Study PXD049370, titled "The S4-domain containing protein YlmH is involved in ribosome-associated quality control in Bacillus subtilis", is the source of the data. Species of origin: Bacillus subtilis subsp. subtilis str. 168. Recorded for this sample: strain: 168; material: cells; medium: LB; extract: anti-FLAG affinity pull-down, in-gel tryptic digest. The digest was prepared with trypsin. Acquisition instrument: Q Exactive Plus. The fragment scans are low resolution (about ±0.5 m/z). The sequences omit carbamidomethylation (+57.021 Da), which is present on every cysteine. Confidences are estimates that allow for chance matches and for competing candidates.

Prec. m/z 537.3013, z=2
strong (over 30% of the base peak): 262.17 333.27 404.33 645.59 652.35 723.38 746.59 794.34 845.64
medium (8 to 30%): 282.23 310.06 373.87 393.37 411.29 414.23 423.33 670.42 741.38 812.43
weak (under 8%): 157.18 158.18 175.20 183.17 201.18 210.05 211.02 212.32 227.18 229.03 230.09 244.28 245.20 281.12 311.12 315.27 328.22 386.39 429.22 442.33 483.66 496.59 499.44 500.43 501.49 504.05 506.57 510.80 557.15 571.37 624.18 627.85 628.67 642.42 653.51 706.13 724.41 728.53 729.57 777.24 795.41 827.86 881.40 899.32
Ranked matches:
* EVVTQLAASR (99%)
Modifications: none
Molecular formula: C45H80N14O16
Monoisotopic mass: 1072.5877 Da
Error: +0.3 ppm
Protein: Uncharacterized protein YrkD (yrkD, P54431)
Taxon: Bacillus subtilis
Assigned peaks: {"y1": 175.20, "y2": 262.17, "y3": 333.27, "y4": 404.33, "y6": 645.59, "y7": 746.59, "y7^2": 373.87, "y8": 845.64, "y8^2": 423.33, "b2": 229.03, "b3": 328.22, "b4": 429.22, "b5": 557.15, "b6": 670.42, "b7": 741.38, "b8": 812.43, "y2-17": 245.20, "y3-18": 315.27, "y4-18": 386.39, "y5-18": 499.44, "y7-18": 728.53, "y8-18^2": 414.23, "b2-18": 211.02, "b3-18": 310.06, "b4-18": 411.29, "b6-18": 652.35, "b7-18": 723.38, "b9-18": 881.40, "a2": 201.18}